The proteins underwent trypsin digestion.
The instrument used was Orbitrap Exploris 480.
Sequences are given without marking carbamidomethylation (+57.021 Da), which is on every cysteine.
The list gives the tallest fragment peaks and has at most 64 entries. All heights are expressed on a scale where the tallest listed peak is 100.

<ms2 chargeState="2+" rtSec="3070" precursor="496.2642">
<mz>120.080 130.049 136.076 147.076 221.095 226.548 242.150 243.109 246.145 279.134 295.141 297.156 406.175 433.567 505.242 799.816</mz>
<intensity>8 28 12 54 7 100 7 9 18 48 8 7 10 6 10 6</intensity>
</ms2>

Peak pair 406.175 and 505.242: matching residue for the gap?
The distance between the peaks is 99.067, which fits the residue mass of valine (V), 99.068.

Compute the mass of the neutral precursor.
A neutral mass of 990.514 Da follows from (m/z − 1.00728) × 2.

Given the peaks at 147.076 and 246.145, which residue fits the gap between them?
Taking the difference yields 99.069, in agreement with valine (V), residue mass 99.068.

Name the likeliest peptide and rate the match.
YGGQVLQVQ
Estimated probability: 0.99

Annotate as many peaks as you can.
130.049: y1-NH3
136.076: immonium Y
147.076: y1
221.095: b2
242.150: internal-LQ
243.109: internal-GGQ
246.145: y2
406.175: b4
505.242: b5

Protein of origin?
ABC transporter substrate-binding protein (ENT72_06285, A0A172T118, Fervidobacterium pennivorans), residues 183 to 191 (other genes whose proteins hold it: 2).

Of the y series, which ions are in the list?
y1 and y2.

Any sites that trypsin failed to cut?
No site was missed.

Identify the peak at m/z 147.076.
m/z 147.076 represents y1, namely the last residue (Q), charge 1+.